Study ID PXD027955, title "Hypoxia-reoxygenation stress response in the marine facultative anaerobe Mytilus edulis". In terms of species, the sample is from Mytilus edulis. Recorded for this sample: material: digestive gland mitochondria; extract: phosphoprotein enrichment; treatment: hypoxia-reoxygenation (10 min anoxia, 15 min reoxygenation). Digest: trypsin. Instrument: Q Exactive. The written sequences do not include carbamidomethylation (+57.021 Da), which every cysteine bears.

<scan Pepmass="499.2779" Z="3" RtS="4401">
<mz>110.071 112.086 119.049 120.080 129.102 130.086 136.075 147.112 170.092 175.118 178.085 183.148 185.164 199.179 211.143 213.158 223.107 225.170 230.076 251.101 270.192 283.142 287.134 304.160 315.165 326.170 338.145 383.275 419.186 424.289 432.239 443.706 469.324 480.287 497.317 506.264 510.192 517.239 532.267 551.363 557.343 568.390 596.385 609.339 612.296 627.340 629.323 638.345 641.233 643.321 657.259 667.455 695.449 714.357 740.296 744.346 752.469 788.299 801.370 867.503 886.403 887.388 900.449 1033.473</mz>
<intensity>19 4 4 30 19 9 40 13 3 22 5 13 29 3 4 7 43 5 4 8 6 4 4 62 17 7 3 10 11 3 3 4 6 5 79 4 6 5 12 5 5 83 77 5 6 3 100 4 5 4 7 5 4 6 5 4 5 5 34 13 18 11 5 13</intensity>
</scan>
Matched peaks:
y5+ 629.323
a5+ 568.390
b4+ 497.317
b5+ 596.385
y2+ 304.160
y7+ 801.370
y1+ 175.118
y5++ 315.165
internal-PI-CO 183.148
b8+ 867.503
y4+ 532.267
y3+ 419.186
b3+ 383.275
internal-DPI 326.170
a4+ 469.324
y5-NH3+ 612.296
b2+ 270.192
b4-NH3+ 480.287
a6+ 667.455
b7+ 752.469
internal-PI 211.143
b6+ 695.449
imm(R-NH3) 112.086
y6+ 744.346
y2-NH3+ 287.134
Putative peptide: RIINVVGDPIDER
Confidence: very strong
Other possibilities: none
Cleavages seen: 11 of 12
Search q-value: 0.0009
Precursor neutral mass: 1494.812 Da
Termini: one end was not made by the enzyme
Order not shown by the fragments: R1-I2